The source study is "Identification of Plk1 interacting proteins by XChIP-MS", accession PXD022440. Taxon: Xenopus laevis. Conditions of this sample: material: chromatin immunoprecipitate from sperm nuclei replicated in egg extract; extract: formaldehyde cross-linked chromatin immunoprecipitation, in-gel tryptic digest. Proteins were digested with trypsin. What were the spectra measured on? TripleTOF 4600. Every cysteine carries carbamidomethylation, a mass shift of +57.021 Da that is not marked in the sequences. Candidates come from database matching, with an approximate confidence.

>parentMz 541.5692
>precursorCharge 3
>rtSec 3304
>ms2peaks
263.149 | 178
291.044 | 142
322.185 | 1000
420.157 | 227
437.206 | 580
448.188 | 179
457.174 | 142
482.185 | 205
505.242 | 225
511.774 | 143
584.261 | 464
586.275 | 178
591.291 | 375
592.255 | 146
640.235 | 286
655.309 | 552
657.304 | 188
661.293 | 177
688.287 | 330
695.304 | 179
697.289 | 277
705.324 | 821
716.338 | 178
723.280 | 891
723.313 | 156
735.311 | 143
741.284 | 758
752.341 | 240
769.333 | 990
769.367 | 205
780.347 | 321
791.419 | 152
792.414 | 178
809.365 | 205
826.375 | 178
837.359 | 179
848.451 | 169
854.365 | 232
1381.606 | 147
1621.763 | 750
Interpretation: DNDHTGTINAM[+15.9949]DFR (90%)
Monoisotopic mass: 1621.6791 Da
Mass error: +4.1 ppm
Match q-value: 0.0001
Source protein: MGC69168 protein (slc25a13.L, Q6PCF1)
Order not fixed by the main ion series: D1-G6, N9-A10, M11-D12, F13-R14
Peak assignments:
322.19,y2
584.26,y4
769.33,y6
640.24,b6
741.28,b7
854.37,b8
591.29,y5-CH4SO
723.28,b7-H2O
826.38,a8